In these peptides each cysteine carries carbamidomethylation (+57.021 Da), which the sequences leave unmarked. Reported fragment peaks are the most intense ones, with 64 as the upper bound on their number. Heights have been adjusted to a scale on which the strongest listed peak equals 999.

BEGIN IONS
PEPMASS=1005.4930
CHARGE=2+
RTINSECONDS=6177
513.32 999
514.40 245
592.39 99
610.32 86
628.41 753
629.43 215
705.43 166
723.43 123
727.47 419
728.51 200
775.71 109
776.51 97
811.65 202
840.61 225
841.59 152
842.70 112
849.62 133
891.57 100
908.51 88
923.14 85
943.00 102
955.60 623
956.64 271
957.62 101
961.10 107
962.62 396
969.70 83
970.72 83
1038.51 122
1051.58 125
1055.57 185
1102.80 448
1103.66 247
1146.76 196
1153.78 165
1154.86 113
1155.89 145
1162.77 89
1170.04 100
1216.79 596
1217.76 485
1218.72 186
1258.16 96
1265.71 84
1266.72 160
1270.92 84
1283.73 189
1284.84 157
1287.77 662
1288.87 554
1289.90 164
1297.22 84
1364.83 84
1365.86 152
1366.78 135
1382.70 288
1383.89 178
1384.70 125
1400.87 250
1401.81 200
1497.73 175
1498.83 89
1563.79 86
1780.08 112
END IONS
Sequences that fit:
1. DETTYIANFDIVDPLAGR (99%)
PTMs: none; Calculated mass: 2008.9742 Da; Backbone bonds with an ion: 10 of 17; Protein: DUF1410 domain-containing protein (mhp446, Q600K9); Taxon: Mesomycoplasma hyopneumoniae; Precursor neutral mass: 2008.971 Da; Residues the ladder does not order: D1-T4, P14-R18
Fragment assignments: 513.32 [y_5]; 628.41 [y_6]; 1287.77 [y_12]; 955.60 [y_9]; 1216.79 [y_11]; 1288.87 [y_12 13C]; 1217.76 [y_11 13C]; 1102.80 [y_10]; 727.47 [y_7]; 1382.70 [b_12]; 956.64 [y_9 13C]; 1400.87 [y_13]; 1103.66 [y_10 13C]; 514.40 [y_5 13C]; 840.61 [y_8]; 629.43 [y_6 13C]; 1401.81 [y_13 13C]; 728.51 [y_7 13C]; 1283.73 [b_11]; 1055.57 [b_9]; 1383.89 [b_12 13C]; 1497.73 [b_13]; 705.43 [b_6-H2O]; 1266.72 [b_11-NH3]; 1284.84 [b_11 13C]; 841.59 [y_8 13C]; 723.43 [b_6]; 1038.51 [b_9-NH3]; 891.57 [b_8-NH3]; 592.39 [b_5-H2O]; 1498.83 [b_13 13C]; 908.51 [b_8]; 1563.79 [y_14]; 610.32 [b_5]; 1265.71 [b_11-H2O]; 1364.83 [b_12-H2O]

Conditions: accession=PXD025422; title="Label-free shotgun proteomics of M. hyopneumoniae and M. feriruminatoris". The study's record names Mesomycoplasma hyopneumoniae 232 and Mycoplasma feriruminatoris. The sample: strain: 232; material: cells; medium: Hayflick medium without glucose with 0.5% sodium pyruvate; time: 48 h growth. The enzyme used for digestion was trypsin. MS2 spectra: CID, acquired on LTQ Orbitrap Velos. MS2 resolution: low (0.5 m/z tolerance).